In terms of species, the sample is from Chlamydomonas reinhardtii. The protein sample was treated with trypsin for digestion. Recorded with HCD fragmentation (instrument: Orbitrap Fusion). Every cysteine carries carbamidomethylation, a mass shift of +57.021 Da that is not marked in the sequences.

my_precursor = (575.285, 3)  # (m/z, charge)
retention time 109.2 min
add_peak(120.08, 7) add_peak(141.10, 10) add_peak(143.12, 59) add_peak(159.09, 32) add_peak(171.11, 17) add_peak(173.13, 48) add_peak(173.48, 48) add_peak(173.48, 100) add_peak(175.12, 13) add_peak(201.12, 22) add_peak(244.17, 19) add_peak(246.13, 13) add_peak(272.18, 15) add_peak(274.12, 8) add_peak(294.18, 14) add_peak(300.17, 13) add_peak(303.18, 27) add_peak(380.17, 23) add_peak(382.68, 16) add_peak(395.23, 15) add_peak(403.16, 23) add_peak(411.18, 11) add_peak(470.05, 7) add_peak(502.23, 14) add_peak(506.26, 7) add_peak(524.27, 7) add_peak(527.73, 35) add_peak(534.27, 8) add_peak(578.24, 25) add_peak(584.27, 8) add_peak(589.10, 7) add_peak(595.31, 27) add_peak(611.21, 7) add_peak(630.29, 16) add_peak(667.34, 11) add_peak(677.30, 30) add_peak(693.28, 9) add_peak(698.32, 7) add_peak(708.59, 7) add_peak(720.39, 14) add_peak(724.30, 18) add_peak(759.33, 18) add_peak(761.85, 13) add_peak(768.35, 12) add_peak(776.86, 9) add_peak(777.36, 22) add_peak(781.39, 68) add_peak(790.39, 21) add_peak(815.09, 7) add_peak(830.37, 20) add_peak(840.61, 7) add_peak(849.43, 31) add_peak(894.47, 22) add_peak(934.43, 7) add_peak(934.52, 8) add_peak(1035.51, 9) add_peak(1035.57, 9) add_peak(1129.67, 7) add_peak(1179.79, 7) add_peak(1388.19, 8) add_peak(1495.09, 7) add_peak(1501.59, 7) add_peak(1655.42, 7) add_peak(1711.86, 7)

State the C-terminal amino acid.
Lysine (K)

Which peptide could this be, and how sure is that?
CLEVQEAIWAETFK
Probability correct: 99%

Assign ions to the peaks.
F immonium at 120.08 | W immonium at 159.09 | a2 at 246.13 | b2 at 274.12 | y2 at 294.18 | y6-NH3^2+ at 382.68 | y3 at 395.23 | b3 at 403.16 | b4 at 502.23 | y4-H2O at 506.26 | y4 at 524.27 | y5 at 595.31 | b5 at 630.29 | b6 at 759.33 | y6 at 781.39 | b7 at 830.37 | y7 at 894.47

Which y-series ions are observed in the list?
y2, y3, y4, y5, y6 and y7.

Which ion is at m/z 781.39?
That peak, m/z 781.39, is y6: the last 6 residues (WAETFK), charge 1+.

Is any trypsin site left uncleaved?
Zero missed sites.

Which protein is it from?
Fructose-bisphosphate aldolase 1, chloroplastic (ALDCHL, Q42690), residues 218 to 231.